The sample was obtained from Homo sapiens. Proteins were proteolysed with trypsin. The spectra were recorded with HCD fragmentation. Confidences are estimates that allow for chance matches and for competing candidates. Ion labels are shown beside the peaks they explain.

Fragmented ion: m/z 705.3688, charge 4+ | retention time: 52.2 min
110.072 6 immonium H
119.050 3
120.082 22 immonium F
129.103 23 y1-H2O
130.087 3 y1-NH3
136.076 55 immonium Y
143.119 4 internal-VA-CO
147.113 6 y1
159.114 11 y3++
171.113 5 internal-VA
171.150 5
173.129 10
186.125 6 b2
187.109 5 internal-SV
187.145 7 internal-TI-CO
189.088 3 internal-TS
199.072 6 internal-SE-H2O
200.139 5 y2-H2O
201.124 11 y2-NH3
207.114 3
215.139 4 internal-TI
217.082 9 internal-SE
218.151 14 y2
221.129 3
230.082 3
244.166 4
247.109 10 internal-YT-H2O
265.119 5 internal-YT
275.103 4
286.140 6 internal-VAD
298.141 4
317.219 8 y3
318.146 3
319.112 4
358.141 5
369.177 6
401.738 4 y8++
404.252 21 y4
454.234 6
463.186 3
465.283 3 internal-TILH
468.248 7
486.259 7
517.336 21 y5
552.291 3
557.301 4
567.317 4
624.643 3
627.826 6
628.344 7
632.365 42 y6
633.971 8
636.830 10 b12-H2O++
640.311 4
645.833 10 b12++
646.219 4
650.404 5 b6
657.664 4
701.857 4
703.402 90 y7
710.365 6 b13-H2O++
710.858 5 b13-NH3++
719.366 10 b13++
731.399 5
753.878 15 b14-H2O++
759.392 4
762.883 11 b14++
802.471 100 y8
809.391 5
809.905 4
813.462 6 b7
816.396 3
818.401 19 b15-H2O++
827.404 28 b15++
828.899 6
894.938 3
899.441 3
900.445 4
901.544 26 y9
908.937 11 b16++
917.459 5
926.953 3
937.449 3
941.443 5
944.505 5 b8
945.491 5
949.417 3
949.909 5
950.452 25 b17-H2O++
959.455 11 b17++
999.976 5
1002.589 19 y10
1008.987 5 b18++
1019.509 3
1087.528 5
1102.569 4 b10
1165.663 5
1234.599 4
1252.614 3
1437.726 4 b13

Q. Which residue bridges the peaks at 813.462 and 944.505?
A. gap=131.043; residue=methionine (M); residue mass=131.040

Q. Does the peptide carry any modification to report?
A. Nope.

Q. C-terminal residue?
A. It is lysine (K).

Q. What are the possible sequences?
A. {"GKTILHYMGTSTFSEYTVVADISVAK": 0.99}

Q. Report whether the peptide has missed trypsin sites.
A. Cleavage did not occur after K2; the total is 1.

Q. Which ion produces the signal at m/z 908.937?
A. The peak at m/z 908.937 is assigned to b16++, which represents the first 16 residues (GKTILHYMGTSTFSEY), charge 2+.

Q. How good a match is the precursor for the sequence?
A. With a calculated m/z of 705.3637, the error comes to +7.2 ppm.

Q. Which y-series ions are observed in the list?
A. y1, y2, y3, y4, y5, y6, y7, y8, y9 and y10.